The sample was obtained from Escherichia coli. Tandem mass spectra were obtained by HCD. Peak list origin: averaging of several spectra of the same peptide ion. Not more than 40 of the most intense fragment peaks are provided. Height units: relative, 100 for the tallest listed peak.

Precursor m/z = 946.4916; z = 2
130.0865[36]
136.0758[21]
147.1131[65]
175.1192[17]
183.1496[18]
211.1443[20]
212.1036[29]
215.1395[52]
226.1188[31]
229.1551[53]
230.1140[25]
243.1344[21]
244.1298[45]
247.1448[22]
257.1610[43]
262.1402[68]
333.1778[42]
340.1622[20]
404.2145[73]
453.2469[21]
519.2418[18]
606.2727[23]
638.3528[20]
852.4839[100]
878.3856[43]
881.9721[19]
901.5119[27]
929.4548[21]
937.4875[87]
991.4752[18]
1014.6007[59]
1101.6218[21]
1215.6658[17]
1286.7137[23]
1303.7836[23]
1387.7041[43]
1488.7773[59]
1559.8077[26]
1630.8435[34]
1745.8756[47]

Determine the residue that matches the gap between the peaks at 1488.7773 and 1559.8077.
The two peaks differ by 71.0304; this matches alanine (A), residue mass 71.0371.

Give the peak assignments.
ion	m/z
y1	147.1131
y2	262.1402
y3	333.1778
y4	404.2145
y5	519.2418
y6	606.2727
y9	878.3856
y10	991.4752
y16 2+	881.9721
b2	243.1344
b7	901.5119
b8	1014.6007
b10	1215.6658
b11	1286.7137
b13	1488.7773
b14	1559.8077
b15	1630.8435
b16	1745.8756
y1-NH3	130.0865
y2-H2O	244.1298
a2	215.1395
parent-H2O 2+	937.4875

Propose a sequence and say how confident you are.
EIFLRELISNASDAADK
Posterior probability: 99%

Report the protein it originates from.
Chaperone protein HtpG (htpG, P0A6Z3), residues 29 to 45.

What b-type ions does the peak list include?
b2, b7, b8, b10, b11, b13, b14, b15 and b16.

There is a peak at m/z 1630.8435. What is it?
The peak at m/z 1630.8435 is the ion b15, which here means the first 15 residues (EIFLRELISNASDAA), charge 1+.

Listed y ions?
y1, y2, y3, y4, y5, y6, y9, y10 and y16.